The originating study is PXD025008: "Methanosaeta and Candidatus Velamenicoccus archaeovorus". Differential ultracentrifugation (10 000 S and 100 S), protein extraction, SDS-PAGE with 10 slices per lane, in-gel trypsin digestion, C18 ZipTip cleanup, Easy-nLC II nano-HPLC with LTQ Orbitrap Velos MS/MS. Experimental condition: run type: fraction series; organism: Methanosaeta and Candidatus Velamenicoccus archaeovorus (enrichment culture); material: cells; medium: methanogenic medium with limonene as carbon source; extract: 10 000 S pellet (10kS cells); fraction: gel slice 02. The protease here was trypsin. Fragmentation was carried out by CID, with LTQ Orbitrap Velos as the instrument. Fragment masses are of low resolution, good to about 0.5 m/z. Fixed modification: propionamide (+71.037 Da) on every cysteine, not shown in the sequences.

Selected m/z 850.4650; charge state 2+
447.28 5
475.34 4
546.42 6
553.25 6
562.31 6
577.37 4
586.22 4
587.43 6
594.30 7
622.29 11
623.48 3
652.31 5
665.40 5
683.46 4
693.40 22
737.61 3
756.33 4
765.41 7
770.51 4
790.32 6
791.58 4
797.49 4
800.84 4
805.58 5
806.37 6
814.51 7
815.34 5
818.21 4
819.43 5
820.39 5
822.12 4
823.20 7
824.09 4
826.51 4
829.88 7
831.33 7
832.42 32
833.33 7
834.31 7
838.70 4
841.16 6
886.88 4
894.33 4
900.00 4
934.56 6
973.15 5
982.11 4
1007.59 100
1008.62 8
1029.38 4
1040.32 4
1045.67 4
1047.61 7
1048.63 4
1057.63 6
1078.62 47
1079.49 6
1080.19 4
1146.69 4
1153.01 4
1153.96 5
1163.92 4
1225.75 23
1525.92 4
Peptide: VFDLFAPLNYFVVR [almost certain, 99%]
Calculated monoisotopic mass: 1698.9134 Da
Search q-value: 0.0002
Observed mass: 1698.915 Da
Order not fixed by the main ion series: V1-L4, P7-L8, Y10-V13
Peak labels:
y5: 683.46
y6: 797.49
y8: 1007.59
y9: 1078.62
y10: 1225.75
b4: 475.34
b5: 622.29
b6: 693.40
b13: 1525.92
a4: 447.28
a5: 594.30
b5 13C: 623.48
y8 13C: 1008.62
y9 13C: 1079.49